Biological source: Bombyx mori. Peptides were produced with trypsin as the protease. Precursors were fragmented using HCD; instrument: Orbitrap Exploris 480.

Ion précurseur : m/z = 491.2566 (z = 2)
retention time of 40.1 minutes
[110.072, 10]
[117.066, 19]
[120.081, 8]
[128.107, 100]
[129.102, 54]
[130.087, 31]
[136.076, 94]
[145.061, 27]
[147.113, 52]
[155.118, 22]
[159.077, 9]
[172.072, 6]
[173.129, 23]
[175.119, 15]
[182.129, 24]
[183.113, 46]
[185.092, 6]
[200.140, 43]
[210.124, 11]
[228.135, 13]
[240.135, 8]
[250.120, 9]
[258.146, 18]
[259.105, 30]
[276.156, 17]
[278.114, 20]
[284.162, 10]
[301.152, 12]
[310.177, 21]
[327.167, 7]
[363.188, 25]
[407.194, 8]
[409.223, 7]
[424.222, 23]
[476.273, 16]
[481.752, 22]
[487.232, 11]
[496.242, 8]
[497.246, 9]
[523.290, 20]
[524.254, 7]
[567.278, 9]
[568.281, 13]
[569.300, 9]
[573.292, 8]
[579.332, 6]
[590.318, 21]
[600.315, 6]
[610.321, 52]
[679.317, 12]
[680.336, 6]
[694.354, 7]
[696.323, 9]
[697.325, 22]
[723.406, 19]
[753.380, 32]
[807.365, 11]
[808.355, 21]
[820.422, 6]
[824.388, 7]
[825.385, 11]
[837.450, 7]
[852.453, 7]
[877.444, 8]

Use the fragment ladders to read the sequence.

In neutral form, the 2+ precursor at m/z 491.2566 has a mass of 980.499 Da.

y series, C-terminal residue first, counted from water plus a proton (19.018):
y1 147.113: +128.095 = K
y2 310.177: +163.064 = Y
y3 424.222: +114.045 = N
y4 523.290: +99.068 = V
y5 610.321: +87.031 = S
y6 723.406: +113.085 = L/I
y7 837.450: +114.044 = N
End of the y ladder to MH+: 144.06 = a gap (could be G + S, in either order)

b series from the N-terminal end, starting value H+ (1.007):
b2 145.061: +144.054 = a gap (could be G + S, in either order)
b3 259.105: +114.044 = N

Putting the steps together: (144.054 Da)NLSVNYK. This is not a full sequence. Any L could be I.

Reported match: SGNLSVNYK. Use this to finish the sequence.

SG accounts for the 144.054 gap (calc. 144.053).
Its calculated mass is 980.493 Da, and the precursor gives 980.499.

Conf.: confident, 99%
Peaks accounted for:
  117.07 a2
  129.10 y1-H2O
  130.09 y1-NH3
  136.08 Y immonium
  145.06 b2
  147.11 y1
  259.11 b3
  301.15 int SVN
  310.18 y2
  407.19 y3-NH3
  424.22 y3
  523.29 y4
  610.32 y5
  723.41 y6
  820.42 y7-NH3
  837.45 y7
  877.44 y8-NH3